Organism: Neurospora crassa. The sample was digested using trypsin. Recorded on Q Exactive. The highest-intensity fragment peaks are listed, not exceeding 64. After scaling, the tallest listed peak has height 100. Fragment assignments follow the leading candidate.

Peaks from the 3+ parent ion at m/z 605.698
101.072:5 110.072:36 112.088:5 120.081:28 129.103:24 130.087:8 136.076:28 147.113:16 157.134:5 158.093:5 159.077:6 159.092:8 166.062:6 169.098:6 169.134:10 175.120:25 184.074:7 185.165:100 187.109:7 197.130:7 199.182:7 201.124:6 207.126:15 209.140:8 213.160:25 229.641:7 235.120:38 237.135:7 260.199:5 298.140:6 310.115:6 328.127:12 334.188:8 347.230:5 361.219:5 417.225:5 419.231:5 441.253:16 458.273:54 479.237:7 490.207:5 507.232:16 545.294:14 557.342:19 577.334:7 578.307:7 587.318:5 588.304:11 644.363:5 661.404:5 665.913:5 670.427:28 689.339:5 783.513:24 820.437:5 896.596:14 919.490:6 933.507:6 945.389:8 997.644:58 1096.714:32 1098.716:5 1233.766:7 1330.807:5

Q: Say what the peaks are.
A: 175.120 = y1, 361.219 = y3, 458.273 = y4, 229.641 = y4++, 557.342 = y5, 670.427 = y6, 783.513 = y7, 896.596 = y8, 997.644 = y9, 1096.714 = y10, 1233.766 = y11, 1330.807 = y12, 665.913 = y12++, 213.160 = b2, 919.490 = b9, 158.093 = y1-NH3, 441.253 = y4-NH3, 185.165 = a2, 159.077 = int. SA, 169.098 = int. VS-H2O, 169.134 = int. VP-CO, 187.109 = int. VS, 197.130 = int. VP, 201.124 = int. VT, 207.126 = int. PH-CO, 209.140 = int. HV-CO, 235.120 = int. PH, 237.135 = int. HV, 334.188 = int. PHV, 661.404 = int. PHVTIL, 110.072 = H immonium, 112.088 = R-NH3 immonium

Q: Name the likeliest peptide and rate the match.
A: LVSANPHVTILLVPSVR 0.99

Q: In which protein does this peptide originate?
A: DNA polymerase alpha subunit B (NCU03597, Q1K7S4), residues 453 to 469.

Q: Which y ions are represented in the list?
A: y1, y3, y4, y5, y6, y7, y8, y9, y10, y11 and y12.